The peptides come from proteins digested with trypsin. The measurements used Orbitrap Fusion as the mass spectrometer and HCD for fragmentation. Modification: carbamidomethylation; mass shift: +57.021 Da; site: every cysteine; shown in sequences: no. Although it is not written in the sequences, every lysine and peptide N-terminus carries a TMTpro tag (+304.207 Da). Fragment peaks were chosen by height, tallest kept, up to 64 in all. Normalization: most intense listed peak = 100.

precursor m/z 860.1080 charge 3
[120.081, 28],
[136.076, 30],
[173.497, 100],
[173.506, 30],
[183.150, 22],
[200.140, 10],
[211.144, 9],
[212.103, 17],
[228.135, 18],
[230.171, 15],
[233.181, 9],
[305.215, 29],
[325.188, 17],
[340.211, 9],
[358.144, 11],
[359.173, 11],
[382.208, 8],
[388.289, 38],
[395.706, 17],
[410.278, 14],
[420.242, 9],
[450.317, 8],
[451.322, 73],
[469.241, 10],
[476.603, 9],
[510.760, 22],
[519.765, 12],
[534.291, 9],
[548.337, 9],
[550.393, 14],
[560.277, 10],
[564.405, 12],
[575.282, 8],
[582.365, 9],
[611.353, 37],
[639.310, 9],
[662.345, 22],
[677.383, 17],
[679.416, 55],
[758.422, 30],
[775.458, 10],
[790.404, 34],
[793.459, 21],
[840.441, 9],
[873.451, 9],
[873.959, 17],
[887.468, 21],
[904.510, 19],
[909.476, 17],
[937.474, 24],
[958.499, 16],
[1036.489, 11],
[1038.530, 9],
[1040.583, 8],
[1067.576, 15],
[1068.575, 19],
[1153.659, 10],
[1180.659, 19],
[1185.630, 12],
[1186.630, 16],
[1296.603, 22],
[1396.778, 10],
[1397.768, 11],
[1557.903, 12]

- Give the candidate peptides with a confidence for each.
  DGGQQFTEEFQTLNPMK
Confidence in the match: 99%

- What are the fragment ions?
  451.32 (y1), 582.37 (y2), 679.42 (y3), 340.21 (y3 2+), 793.46 (y4), 420.24 (b1), 534.29 (b3), 662.35 (b4), 790.40 (b5), 937.47 (b6), 1038.53 (b7), 1296.60 (b9), 909.48 (a6), 325.19 (int(LNP)), 120.08 (imm(F)), 305.22 (whole tag)